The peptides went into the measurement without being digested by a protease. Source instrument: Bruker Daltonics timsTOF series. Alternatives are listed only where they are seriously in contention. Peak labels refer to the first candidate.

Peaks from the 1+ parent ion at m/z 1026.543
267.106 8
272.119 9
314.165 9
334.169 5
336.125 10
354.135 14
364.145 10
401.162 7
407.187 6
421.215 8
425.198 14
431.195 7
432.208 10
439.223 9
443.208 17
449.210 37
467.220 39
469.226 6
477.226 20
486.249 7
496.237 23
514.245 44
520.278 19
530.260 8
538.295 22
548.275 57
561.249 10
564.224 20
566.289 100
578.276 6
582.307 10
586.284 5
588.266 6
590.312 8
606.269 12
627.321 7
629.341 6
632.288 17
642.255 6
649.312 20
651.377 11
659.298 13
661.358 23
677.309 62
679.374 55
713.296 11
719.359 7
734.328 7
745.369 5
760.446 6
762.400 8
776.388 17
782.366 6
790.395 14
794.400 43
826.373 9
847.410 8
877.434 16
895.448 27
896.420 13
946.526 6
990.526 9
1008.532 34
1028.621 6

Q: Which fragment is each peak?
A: 760.446 [y7], 267.106 [b2 +EH], 354.135 [b3 +S], 467.220 [b4 +L], 566.289 [b5 +V], 679.374 [b6 +I], 794.400 [b7 +D], 895.448 [b8 +T], 449.210 [b4-18], 548.275 [b5-18], 661.358 [b6-18], 776.388 [b7-18], 877.434 [b8-18], 439.223 [a4], 538.295 [a5], 651.377 [a6], 1008.532 [precursor-18]

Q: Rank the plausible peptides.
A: EHSLVIDTL
Certainty: 0.99
Other candidates: none

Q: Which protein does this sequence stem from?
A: Prefoldin subunit 2 (PFDN2, Q9UHV9), residues 53 to 61.

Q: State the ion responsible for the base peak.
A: The m/z 566.289 peak is b5, meaning the first 5 residues (EHSLV), charge 1+.